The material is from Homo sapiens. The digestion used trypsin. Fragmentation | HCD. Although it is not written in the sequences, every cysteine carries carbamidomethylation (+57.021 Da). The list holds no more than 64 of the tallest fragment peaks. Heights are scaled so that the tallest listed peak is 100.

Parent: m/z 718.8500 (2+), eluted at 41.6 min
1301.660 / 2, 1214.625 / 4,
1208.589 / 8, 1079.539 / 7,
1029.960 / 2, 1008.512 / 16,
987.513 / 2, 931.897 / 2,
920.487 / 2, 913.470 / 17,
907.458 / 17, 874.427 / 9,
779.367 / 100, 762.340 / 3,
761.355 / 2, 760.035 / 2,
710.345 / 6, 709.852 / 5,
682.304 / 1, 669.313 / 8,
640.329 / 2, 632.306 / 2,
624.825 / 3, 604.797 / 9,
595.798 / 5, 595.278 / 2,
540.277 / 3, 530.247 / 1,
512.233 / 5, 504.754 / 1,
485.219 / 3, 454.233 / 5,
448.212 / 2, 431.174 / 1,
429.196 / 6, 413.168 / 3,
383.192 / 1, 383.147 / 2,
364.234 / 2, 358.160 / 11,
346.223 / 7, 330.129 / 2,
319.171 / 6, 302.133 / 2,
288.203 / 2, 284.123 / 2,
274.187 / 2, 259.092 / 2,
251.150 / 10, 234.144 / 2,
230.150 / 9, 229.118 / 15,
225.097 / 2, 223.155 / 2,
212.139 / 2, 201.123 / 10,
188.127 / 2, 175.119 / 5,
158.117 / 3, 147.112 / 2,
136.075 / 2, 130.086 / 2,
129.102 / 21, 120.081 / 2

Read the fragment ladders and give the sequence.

The precursor appears at m/z 718.8500 with charge 2+; its neutral mass is 1435.685 Da.

y series | from C-terminus | start H2O + H+ (19.018):
y1 175.119: +156.101 = R
y3 319.171: +144.052 = a gap that could be G + S
y4 448.212: +129.041 = E
y5 595.278: +147.066 = F
y6 682.304: +87.026 = S
y7 779.367: +97.063 = P
y8 907.458: +128.091 = K
y9 1008.512: +101.054 = T
y10 1079.539: +71.027 = A
y11 1208.589: +129.050 = perhaps E
MH+ exceeds the last y ion by 228.10, corresponding to a gap that could be D + L/I, or E + V, or M + P, or N + N

For the b series, read from the N-terminus and start from a proton (1.007):
b2 229.118: +228.111 = a gap that could be D + L/I, or E + V, or M + P
b3 358.160: +129.042 = perhaps E
b4 429.196: +71.036 = A
b5 530.247: +101.051 = T

So far the sequence reads [gap 228.111][gap 129.042]ATKPSFE[gap 144.052]R, with masses in place of the unread parts.

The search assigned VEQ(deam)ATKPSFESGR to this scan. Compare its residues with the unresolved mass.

Gap 228.111 -> VE (228.111)
Gap 129.042 -> Q(deam) (129.043)
Gap 144.052 -> SG (144.053)
Calculated mass 1435.694 Da; observed 1435.685 Da.

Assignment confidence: high, 99%
Peak identities: 779.367 (y7); 907.458 (y8); 1008.512 (y9); 229.118 (b2); 358.160 (b3); 201.123 (a2); 604.797 (y11^2); 230.150 (internal TK); 669.313 (y12^2); 1208.589 (y11); 1079.539 (y10); 429.196 (b4); 319.171 (y3); 710.345 (p-NH3^2); 512.233 (b5-H2O); 595.798 (y11-H2O^2); 454.233 (y8^2); 175.119 (y1); 709.852 (p-H2O^2); 762.340 (y7-NH3); 540.277 (y10^2); 330.129 (internal EQ(deam)A); 761.355 (y7-H2O); 259.092 (internal EQ(deam)); 640.329 (b6-H2O); 120.081 (immonium F); 448.212 (y4); 302.133 (internal Q(deam)AT); 595.278 (y5); 212.139 (internal TK-H2O); 284.123 (internal Q(deam)AT-H2O); 530.247 (b5); 431.174 (internal EQ(deam)AT); 504.754 (y9^2); 682.304 (y6)